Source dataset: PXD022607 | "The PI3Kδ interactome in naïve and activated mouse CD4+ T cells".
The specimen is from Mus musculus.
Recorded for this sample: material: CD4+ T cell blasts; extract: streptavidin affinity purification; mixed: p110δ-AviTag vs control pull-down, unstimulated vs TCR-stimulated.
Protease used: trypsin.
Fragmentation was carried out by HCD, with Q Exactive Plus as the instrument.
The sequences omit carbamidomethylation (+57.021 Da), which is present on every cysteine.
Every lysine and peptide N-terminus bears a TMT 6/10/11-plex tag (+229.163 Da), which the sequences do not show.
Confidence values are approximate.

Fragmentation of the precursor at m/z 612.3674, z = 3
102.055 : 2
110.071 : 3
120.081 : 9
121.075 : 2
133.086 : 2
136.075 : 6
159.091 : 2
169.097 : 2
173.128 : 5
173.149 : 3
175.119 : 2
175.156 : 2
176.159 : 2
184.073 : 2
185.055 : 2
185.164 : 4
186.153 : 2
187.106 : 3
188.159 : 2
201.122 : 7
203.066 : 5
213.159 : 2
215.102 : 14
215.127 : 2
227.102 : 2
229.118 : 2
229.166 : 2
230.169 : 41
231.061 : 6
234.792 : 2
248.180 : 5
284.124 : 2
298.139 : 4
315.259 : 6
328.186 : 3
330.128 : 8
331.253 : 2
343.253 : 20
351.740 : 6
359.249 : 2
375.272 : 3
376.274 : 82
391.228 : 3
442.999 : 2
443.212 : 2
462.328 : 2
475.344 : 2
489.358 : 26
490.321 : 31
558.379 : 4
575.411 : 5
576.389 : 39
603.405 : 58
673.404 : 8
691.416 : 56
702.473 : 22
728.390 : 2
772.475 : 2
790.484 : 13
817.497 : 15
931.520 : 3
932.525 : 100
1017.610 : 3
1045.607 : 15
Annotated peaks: imm. F (120.08); internal SL-CO (173.13); internal DS-H2O (185.06); internal LV-CO (185.16); internal VD-CO (187.11); internal SL (201.12); internal DS (203.07); internal LV (213.16); internal VD (215.10); internal DL (229.12); intact tag (230.17); internal DD (231.06); a1 (315.26); internal LVD (328.19); internal VDD (330.13); b1 (343.25); y1-NH3 (359.25); y1 (376.27); internal LVDD (443.21); a2 (462.33); y2 (489.36); b2 (490.32); y3-H2O (558.38); a3 (575.41); y3 (576.39); b3 (603.41); y4-H2O (673.40); y4 (691.42); b4 (702.47); y5-H2O (772.48); y5 (790.48); b5 (817.50); b6 (932.53); a7 (1017.61); b7 (1045.61)
Peptide: LFLVDDLVDSLK
Estimated probability: 99%
Other possibilities: none
Mods: only the fixed ones | Molecular formula: C80[13C]8H145N15[15N]2O24 | Monoisotopic mass: 1834.0857 Da | Precursor mass error: -2.9 ppm | Share of listed intensity explained: 89% | Bonds covered: 11 of 11 | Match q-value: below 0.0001 | Taxon: Mus musculus | Precursor neutral mass: 1834.080 Da | Order not shown by the fragments: none